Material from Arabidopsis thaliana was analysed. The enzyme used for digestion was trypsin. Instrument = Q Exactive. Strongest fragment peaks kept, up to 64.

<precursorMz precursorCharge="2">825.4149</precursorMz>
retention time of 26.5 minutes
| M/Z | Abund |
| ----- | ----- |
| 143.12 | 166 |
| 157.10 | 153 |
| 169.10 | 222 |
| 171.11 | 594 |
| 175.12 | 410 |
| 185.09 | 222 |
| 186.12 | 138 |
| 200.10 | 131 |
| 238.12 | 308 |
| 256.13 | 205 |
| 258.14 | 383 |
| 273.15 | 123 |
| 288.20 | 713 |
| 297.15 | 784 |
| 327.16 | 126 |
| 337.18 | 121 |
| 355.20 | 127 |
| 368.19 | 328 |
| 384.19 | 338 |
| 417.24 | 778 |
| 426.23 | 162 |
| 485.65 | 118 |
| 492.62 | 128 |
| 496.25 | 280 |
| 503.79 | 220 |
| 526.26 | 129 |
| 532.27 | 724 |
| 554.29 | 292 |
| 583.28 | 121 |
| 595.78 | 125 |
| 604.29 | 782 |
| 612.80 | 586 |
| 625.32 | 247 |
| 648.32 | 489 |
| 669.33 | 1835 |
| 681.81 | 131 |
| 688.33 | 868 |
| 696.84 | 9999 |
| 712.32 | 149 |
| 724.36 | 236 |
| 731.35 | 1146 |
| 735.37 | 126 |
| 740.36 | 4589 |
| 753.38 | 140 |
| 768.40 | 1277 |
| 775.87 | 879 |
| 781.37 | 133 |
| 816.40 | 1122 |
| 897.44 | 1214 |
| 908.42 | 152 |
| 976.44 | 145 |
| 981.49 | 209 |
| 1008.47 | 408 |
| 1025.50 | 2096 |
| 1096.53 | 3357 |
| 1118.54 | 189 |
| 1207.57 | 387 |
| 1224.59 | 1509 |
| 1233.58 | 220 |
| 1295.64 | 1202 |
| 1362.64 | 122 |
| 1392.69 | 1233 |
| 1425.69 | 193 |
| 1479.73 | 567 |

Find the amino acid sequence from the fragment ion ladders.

The neutral mass is 1648.815 Da for the 2+ precursor at m/z 825.4149.

y series, C-terminal residue first, counted from water plus a proton (19.018):
y1 175.12: +156.10 = R
y2 288.20: +113.08 = L/I
y3 417.24: +129.04 = E
y4 532.27: +115.03 = D
y5 669.33: +137.06 = H
y6 768.40: +99.07 = V
y7 897.44: +129.04 = E
y8 1025.50: +128.06 = Q
y9 1096.53: +71.03 = A
y10 1224.59: +128.06 = Q
y11 1295.64: +71.05 = A
y12 1392.69: +97.05 = P
y13 1479.73: +87.04 = S
Last y ion to MH+: 170.09 = possibly A + V, or G + L/I

b series from the N-terminal end, starting value H+ (1.007):
b2 171.11: +170.10 = possibly A + V, or G + L/I
b3 258.14: +87.03 = S
b4 355.20: +97.06 = P
b5 426.23: +71.03 = A
b6 554.29: +128.06 = Q
b8 753.38: +199.09 = possibly A + Q
b10 981.49: +228.11 = possibly D + L/I, or E + V, or M + P
b12 1233.58: +252.09 = possibly D + H
The last b ion falls 398.23 short of MH+ minus water, which corresponds to a gap, not read here

Sequence with mass gaps: [170.10 Da]SPAQAQEVHDELR. Read L as L or I.

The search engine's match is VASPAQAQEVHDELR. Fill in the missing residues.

170.10 = VA (calculated 170.106)
Its calculated mass is 1648.817 Da, and the precursor gives 1648.815.

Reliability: 0.99
Fragment assignments: 143.12 [a(2)], 157.10 [internal SP-CO], 169.10 [internal PA], 171.11 [b(2)], 175.12 [y(1)], 185.09 [internal SP], 200.10 [internal AQ], 238.12 [internal ASP-H2O], 256.13 [internal ASP], 258.14 [b(3)], 288.20 [y(2)], 297.15 [internal PAQ], 327.16 [internal ASPA], 337.18 [b(4)-H2O], 355.20 [b(4)], 368.19 [internal PAQA], 384.19 [internal SPAQ], 417.24 [y(3)], 426.23 [b(5)], 496.25 [internal PAQAQ], 532.27 [y(4)], 554.29 [b(6)], 604.29 [y(10)-NH3++], 612.80 [y(10)++], 648.32 [y(11)++], 669.33 [y(5)], 681.81 [b(13)++], 688.33 [y(12)-NH3++], 696.84 [y(12)++], 731.35 [y(13)-H2O++], 735.37 [b(8)-H2O], 740.36 [y(13)++], 753.38 [b(8)], 768.40 [y(6)], 775.87 [y(14)++], 816.40 [parent-H2O++], 897.44 [y(7)], 981.49 [b(10)], 1008.47 [y(8)-NH3], 1025.50 [y(8)], 1096.53 [y(9)], 1207.57 [y(10)-NH3], 1224.59 [y(10)], 1233.58 [b(12)], 1295.64 [y(11)], 1392.69 [y(12)], 1479.73 [y(13)]